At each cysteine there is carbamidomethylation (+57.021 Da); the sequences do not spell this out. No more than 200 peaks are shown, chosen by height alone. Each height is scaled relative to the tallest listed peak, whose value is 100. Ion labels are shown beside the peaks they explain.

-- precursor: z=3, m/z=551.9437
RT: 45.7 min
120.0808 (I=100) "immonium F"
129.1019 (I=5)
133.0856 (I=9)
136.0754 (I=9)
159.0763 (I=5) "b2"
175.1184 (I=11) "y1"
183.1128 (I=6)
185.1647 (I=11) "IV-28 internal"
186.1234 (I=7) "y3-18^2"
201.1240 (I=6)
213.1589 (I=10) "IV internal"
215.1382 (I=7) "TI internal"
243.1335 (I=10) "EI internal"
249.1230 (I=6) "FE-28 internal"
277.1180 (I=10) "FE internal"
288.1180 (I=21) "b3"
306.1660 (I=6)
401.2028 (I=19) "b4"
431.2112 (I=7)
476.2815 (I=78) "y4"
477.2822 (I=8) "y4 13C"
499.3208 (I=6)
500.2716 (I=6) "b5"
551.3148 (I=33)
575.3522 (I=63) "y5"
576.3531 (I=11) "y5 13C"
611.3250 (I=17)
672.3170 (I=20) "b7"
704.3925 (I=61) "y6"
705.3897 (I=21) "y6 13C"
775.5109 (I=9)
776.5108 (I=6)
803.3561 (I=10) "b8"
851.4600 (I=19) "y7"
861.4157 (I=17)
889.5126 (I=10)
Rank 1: TGEIVGDMFEVSTIR
Estimated probability: 99%
Modified residues: none
Formula: C71H116N18O25S
Precursor mass error: +0.8 ppm
Matched intensity: 78%
Cleavages seen: 10 of 14
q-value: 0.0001
Measured neutral mass: 1652.809 Da
Residues whose order the peaks leave open: T1-G2, G6-D7, S12-I14

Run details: The sample was sourced from Nezara viridula. Sample details: material: salivary glands; sex and stage: mature female; extract: soluble protein extract, trypsin digest. Proteolysis: trypsin. The mass spectrometer was Q Exactive Plus.